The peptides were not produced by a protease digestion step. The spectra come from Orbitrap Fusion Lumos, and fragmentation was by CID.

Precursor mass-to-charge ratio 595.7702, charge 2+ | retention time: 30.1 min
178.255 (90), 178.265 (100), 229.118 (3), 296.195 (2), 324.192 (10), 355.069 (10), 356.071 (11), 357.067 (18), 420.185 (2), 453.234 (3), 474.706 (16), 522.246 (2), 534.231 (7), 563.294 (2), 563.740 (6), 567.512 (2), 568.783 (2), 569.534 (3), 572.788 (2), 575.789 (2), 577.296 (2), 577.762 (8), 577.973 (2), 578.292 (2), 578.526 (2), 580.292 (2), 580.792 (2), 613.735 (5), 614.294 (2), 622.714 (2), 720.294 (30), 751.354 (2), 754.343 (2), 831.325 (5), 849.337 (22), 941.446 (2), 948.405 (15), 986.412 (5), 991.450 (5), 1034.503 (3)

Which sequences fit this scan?
EIVEGENHTY
Probability: 99%

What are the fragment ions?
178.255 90 ?
178.265 100 ?
229.118 3 ?
296.195 2 ?
324.192 10 b3-H2O
355.069 10 ?
356.071 11 ?
357.067 18 ?
420.185 2 y3
453.234 3 b4-H2O
474.706 16 y8(2+)
522.246 2 y9-H2O(2+)
534.231 7 y4
563.294 2 ?
563.740 6 ?
567.512 2 ?
568.783 2 ?
569.534 3 ?
572.788 2 ?
575.789 2 ?
577.296 2 ?
577.762 8 ?
577.973 2 ?
578.292 2 ?
578.526 2 ?
580.292 2 ?
580.792 2 ?
613.735 5 ?
614.294 2 ?
622.714 2 ?
720.294 30 y6
751.354 2 ?
754.343 2 ?
831.325 5 y7-H2O
849.337 22 y7
941.446 2 ?
948.405 15 y8
986.412 5 ?
991.450 5 b9-H2O
1034.503 3 ?

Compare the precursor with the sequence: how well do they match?
We calculate m/z 595.7698, so the error is +0.6 ppm.

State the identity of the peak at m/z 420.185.
m/z 420.185 = y3; the last 3 residues (HTY), charge 1+.

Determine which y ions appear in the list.
y3, y4, y6, y7 and y8.